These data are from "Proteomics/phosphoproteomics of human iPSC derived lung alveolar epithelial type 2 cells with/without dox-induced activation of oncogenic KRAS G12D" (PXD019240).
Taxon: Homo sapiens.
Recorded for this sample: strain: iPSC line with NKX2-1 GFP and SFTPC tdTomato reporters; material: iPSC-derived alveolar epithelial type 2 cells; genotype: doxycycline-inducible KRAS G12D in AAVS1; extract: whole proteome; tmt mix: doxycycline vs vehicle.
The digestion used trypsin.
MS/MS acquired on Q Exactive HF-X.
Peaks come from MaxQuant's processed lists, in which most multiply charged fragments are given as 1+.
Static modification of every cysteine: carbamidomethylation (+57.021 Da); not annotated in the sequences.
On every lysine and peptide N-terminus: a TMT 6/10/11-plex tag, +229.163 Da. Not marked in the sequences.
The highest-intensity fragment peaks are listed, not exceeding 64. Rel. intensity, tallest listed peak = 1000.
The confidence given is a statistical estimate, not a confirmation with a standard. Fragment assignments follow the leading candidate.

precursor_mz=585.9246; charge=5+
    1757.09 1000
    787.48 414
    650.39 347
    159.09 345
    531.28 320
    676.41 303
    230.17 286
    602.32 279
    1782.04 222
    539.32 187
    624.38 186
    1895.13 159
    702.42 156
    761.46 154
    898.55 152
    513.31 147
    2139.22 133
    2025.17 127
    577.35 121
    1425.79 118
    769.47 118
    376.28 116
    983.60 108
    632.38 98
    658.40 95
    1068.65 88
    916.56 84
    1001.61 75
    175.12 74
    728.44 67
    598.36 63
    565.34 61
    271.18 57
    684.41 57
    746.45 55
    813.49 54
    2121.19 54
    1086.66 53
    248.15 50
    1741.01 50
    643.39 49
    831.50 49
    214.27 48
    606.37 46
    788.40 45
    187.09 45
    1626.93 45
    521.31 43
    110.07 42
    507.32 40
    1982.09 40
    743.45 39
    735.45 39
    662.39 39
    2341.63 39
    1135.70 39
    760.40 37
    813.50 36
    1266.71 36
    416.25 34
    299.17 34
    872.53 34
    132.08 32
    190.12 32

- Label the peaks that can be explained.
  {"376.28": "y1", "507.32": "y2", "1266.71": "y7", "1782.04": "y10", "1895.13": "y11", "632.38": "y11^3", "416.25": "b1", "531.28": "b2", "602.32": "b3", "788.40": "b4", "2121.19": "y13-17", "760.40": "a4", "159.09": "imm W", "230.17": "whole tag"}

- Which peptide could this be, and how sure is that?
  WDAWNELKGTSKEDAMK - very strong

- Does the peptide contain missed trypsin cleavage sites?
  2 found, after K8 and K12.

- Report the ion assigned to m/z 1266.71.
  The annotation at m/z 1266.71 is y7, which stands for the last 7 residues (SKEDAMK), charge 1+.

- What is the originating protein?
  Acyl-CoA-binding protein (DBI, P07108), residues 56 to 72.